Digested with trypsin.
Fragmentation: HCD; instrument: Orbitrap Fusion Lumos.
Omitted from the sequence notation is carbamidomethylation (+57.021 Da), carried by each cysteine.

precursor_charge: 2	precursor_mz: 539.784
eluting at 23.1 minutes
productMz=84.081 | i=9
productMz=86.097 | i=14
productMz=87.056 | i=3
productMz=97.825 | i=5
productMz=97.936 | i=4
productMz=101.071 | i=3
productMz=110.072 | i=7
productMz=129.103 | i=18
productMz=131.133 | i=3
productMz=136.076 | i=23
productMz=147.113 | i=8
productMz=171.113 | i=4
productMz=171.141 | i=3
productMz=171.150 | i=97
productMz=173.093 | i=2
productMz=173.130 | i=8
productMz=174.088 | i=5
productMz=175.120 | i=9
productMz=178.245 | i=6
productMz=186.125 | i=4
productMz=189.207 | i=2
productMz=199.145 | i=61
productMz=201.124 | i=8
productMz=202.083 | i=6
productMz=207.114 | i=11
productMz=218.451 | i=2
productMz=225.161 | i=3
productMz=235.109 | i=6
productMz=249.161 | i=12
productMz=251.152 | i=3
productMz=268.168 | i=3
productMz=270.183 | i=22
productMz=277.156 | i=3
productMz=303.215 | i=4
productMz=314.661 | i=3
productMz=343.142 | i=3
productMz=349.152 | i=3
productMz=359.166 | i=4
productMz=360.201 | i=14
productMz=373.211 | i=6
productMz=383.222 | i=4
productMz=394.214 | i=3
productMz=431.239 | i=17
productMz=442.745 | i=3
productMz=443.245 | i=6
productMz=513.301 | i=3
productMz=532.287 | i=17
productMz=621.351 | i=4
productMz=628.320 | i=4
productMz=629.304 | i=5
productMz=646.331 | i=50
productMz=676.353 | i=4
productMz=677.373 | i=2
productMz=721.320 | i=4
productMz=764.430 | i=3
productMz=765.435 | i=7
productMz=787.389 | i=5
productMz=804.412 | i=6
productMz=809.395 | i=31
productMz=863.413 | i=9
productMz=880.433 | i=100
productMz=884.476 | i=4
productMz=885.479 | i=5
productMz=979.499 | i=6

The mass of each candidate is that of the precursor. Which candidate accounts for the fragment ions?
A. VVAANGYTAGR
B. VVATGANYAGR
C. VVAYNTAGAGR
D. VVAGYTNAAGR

Option C, VVAYNTAGAGR. Series b and y, matched ions: 6 for A, 6 for B, 10 for C and 6 for D.

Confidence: firm, 99%
What each peak is: 175.120 is y1+ | 360.201 is y4+ | 431.239 is y5+ | 532.287 is y6+ | 646.331 is y7+ | 809.395 is y8+ | 880.433 is y9+ | 979.499 is y10+ | 199.145 is b2+ | 270.183 is b3+ | 628.320 is y7-H2O+ | 629.304 is y7-NH3+ | 314.661 is y7-H2O++ | 863.413 is y9-NH3+ | 171.150 is a2+ | 171.113 is int(VA) | 173.093 is int(TA) | 207.114 is int(AY-CO) | 235.109 is int(AY) | 349.152 is int(AYN) | 87.056 is imm N | 136.076 is imm Y